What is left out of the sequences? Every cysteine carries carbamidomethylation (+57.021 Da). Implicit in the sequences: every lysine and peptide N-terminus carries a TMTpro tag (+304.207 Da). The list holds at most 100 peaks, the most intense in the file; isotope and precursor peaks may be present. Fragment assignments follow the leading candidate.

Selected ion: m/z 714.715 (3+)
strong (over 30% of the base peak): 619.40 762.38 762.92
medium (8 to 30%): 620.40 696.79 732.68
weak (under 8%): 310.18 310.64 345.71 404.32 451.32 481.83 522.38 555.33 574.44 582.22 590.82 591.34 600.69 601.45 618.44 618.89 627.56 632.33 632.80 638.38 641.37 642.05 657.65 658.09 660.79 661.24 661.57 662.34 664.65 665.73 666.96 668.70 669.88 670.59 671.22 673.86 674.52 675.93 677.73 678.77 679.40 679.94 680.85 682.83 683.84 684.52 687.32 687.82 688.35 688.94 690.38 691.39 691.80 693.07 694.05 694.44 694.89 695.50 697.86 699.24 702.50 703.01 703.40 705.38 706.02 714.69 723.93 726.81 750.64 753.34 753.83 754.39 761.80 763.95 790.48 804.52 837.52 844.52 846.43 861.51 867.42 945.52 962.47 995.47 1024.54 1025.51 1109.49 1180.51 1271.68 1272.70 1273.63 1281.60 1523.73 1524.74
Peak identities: 451.32 y1 +K, 522.38 y2 +A, 619.40 y3 +P, 310.18 y3 2+, 690.38 y4 +A, 861.51 y6 +GN, 638.38 y10 2+, 590.82 b9 2+, 641.37 b10 2+ +T, 1523.73 b13 +GNA, 762.38 b13 2+, 660.79 b11-H2O 2+, 753.34 b13-H2O 2+, 620.40 y3 13C, 691.39 y4 13C, 1524.74 b13 13C
Best candidate: TSTDSAQNATGNAPAK
Reliability: secure
PTMs: only the fixed ones
Bonds covered: 7 of 15
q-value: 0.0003
Protein's organism: Streptomyces formicae
Observed mass: 2141.123 Da

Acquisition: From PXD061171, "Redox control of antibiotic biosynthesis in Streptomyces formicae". Sample species: Streptomyces formicae. Conditions of this sample: material: whole-cell biomass; medium: SFM agar; time: 5 days growth. Digestion protease: trypsin. Fragmentation was carried out by CID, with Orbitrap Eclipse as the instrument. MS2 resolution: low (0.5 m/z tolerance).